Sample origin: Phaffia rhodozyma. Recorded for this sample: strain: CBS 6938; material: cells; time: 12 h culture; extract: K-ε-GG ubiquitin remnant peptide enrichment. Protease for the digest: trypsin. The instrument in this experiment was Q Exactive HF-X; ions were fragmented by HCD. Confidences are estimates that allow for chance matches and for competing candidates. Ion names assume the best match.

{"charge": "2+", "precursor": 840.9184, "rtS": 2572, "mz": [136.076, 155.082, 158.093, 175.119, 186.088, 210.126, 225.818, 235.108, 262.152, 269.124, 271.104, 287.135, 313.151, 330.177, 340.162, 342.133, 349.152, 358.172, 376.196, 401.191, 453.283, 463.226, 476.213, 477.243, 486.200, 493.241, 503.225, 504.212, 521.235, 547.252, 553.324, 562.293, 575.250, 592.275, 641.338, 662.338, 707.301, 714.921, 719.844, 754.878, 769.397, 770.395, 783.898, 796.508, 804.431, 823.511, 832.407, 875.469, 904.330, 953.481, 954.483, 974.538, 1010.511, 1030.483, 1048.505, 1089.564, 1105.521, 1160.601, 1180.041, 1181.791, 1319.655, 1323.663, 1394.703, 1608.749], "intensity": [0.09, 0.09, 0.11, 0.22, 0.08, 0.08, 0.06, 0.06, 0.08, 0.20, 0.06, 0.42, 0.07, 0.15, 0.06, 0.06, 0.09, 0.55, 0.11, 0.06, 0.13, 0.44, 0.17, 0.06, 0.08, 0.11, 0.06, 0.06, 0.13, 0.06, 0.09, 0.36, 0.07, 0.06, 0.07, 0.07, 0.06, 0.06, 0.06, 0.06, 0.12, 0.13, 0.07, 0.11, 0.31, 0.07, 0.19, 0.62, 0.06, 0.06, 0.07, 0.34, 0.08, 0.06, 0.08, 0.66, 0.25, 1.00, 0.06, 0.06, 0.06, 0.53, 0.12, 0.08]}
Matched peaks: {"immonium Y": 136.076, "b(2)-H2O": 155.082, "y(1)-NH3": 158.093, "y(1)": 175.119, "NA internal": 186.088, "AY internal": 235.108, "y(2)": 262.152, "b(3)-H2O": 269.124, "b(3)": 287.135, "a(4)": 330.177, "b(4)-H2O": 340.162, "NAY internal": 349.152, "b(4)": 358.172, "y(3)": 376.196, "y(4)": 463.226, "a(5)": 493.241, "b(5)-H2O": 503.225, "b(5)-NH3": 504.212, "b(5)": 521.235, "y(5)": 562.293, "b(6)-NH3": 575.250, "b(6)": 592.275, "y(11)++": 662.338, "b(7)": 707.301, "y(13)++": 754.878, "y(6)": 804.431, "parent-NH3++": 832.407, "y(7)": 875.469, "y(8)": 974.538, "y(9)": 1089.564, "y(10)": 1160.601, "y(11)": 1323.663, "y(12)": 1394.703}
Candidates, best first:
1) ATNAYADVAK[GG]VSNSR - 0.99
Modifications: a diglycine remnant of ubiquitin on K10
Molecular formula: C69H113N23O26
Calculated mass: 1679.8227 Da
Precursor error: -0.3 ppm
Intensity explained: 75%
Bonds covered: 13 of 14
Source protein: 60s ribosomal protein l4 l1 l2 (A0A0F7SLF2)
Residues whose order the peaks leave open: A1-T2